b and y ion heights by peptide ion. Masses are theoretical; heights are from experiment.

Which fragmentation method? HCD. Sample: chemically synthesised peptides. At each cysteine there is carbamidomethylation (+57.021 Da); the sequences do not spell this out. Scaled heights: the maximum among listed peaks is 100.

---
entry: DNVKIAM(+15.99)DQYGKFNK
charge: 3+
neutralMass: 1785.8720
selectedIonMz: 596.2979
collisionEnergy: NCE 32
moz: [147.113,230.077,261.156,297.174,378.706,408.224,442.735,457.241,500.248,536.319,570.325,573.766,593.341,609.285,641.362,665.827,690.335,729.874,756.404,779.408,788.397,884.462,903.424,999.489,1146.525,1217.562,1330.646]
rel_int: [36,5,49,4,9,61,7,100,10,19,13,33,89,96,8,80,7,20,99,5,11,22,6,42,13,31,5]
annotation: ["y1","b2","y2","y5²⁺","y6²⁺","y3","y7²⁺","b4","y8²⁺","y4","b5","y9²⁺","y5","y10²⁺","b6","y11²⁺","b12²⁺","y12²⁺","y6","y13²⁺","b7","y7","b8","y8","y9","y10","y11"]

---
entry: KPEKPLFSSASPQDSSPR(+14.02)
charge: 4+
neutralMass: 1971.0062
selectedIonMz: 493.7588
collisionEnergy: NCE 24
moz: [226.155,286.187,288.143,355.198,373.219,391.549,400.698,423.899,460.251,466.586,504.928,507.785,543.303,575.278,586.819,635.346,699.375,703.337,756.888,800.390,927.530,1172.631]
rel_int: [2,12,2,1,16,2,27,4,34,2,2,4,16,83,100,8,5,9,5,2,2,3]
annotation: ["b2","y2","y5²⁺","b3","y3","b11³⁺","y7²⁺","b12³⁺","y4","b13³⁺","b14³⁺","b9²⁺","b10²⁺","y5","b11²⁺","b12²⁺","b13²⁺","y6","b14²⁺","y7","b8","b11"]

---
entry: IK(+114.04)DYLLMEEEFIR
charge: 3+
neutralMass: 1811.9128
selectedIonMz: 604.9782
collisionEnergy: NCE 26
moz: [175.119,288.203,356.229,411.703,430.747,435.271,477.223,496.268,533.766,560.789,564.314,634.320,693.357,747.404,822.399,860.488,953.440,991.528,1066.524,1120.571]
rel_int: [12,12,3,3,7,21,19,4,4,3,31,14,61,83,83,100,56,18,6,5]
annotation: ["y1","y2","b2","y6²⁺","b6²⁺","y3","y7²⁺","b7²⁺","y8²⁺","b8²⁺","y4","b4","y5","b5","y6","b6","y7","b7","y8","b8"]

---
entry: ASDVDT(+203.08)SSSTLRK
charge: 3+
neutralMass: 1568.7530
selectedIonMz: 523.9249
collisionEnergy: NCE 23
moz: [147.113,159.076,274.103,303.214,373.172,416.298,488.199,517.346,599.302,604.378,648.836,691.410,706.349,749.865,778.442,1296.664]
rel_int: [4,46,34,3,20,1,16,2,24,10,66,11,100,41,19,5]
annotation: ["y1","b2","b3","y2","b4","y3","b5","y4","y9²⁺","y5","y10²⁺","y6","y11²⁺","y12²⁺","y7","y10"]

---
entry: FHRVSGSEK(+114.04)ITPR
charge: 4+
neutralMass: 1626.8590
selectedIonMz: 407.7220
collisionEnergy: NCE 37
moz: [136.589,175.119,221.121,272.172,285.135,314.172,342.682,373.219,386.198,441.236,450.720,486.303,627.336,684.358,771.390,900.432]
rel_int: [3,85,4,94,24,4,5,100,21,22,20,74,8,15,23,20]
annotation: ["y2²⁺","y1","b3²⁺","y2","b2","b5²⁺","b6²⁺","y3","b7²⁺","b3","b8²⁺","y4","b5","b6","b7","b8"]

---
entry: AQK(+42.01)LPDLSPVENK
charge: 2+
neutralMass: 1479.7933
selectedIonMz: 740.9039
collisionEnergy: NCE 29
moz: [200.103,261.156,370.208,390.198,448.248,483.293,499.761,586.320,673.352,786.436,808.456,901.463,998.515,1111.599,1281.705]
rel_int: [8,3,78,3,2,13,3,18,8,7,1,3,100,18,9]
annotation: ["b2","y2","b3","y3","b8²⁺","b4","y9²⁺","y5","y6","y7","b7","y8","y9","y10","y11"]

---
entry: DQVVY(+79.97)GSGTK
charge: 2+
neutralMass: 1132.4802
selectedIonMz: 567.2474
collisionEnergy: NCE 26
moz: [147.113,244.093,305.182,343.161,392.214,396.170,442.230,445.705,449.235,509.734,685.259,692.265,791.333,890.402]
rel_int: [1,100,3,33,1,5,5,15,12,1,1,43,90,84]
annotation: ["y1","b2","y3","b3","y4","y7²⁺","b4","y8²⁺","y5","y9²⁺","b5","y6","y7","y8"]

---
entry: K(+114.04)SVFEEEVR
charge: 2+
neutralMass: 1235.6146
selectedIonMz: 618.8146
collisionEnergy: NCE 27
moz: [175.119,274.187,330.177,403.230,429.246,532.273,576.314,661.315,705.357,808.384,834.399,907.452,963.442,994.484,1062.510]
rel_int: [10,22,21,10,39,16,12,33,7,100,3,88,9,64,4]
annotation: ["y1","y2","b2","y3","b3","y4","b4","y5","b5","y6","b6","y7","b7","y8","b8"]